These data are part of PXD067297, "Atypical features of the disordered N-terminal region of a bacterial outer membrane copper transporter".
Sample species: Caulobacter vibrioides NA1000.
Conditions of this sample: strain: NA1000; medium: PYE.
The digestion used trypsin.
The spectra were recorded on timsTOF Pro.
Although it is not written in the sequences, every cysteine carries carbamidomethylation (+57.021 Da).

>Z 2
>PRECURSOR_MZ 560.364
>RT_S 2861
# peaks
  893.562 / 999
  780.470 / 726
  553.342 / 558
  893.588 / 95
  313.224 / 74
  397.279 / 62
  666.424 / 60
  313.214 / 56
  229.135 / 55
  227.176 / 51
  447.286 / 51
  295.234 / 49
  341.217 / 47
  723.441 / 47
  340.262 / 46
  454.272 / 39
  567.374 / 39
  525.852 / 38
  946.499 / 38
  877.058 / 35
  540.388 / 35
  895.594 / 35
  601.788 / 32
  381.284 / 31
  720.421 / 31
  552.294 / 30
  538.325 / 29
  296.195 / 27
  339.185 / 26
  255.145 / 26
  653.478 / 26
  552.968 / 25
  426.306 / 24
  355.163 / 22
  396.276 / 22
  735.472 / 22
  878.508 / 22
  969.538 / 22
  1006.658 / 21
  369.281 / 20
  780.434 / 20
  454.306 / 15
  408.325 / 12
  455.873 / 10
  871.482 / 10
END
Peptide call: LILGGLPALPR - 99%
Chemical formula: C53H94N14O12; Theoretical neutral mass: 1118.7176 Da; Intensity explained: 73%; Backbone bonds with an ion: 7 of 10; Source protein: TetR-family transcriptional regulator (CCNA_00811, A0A0H3C7V1); Position in protein: 200-210; Measured neutral mass: 1118.713 Da; Order taken from the database: P7-A8, L9-R11
Labelled peaks:
| m/z | ion |
|---|---|
| 227.176 | b2 |
| 255.145 | y2-NH3 |
| 340.262 | b3 |
| 341.217 | int(ILGG) |
| 397.279 | b4 |
| 426.306 | a5 |
| 447.286 | y9^2+ |
| 454.306 | b5 |
| 553.342 | y5 |
| 666.424 | y6 |
| 723.441 | y7 |
| 735.472 | b8 |
| 780.470 | y8 |
| 893.562 | y9 |
| 1006.658 | y10 |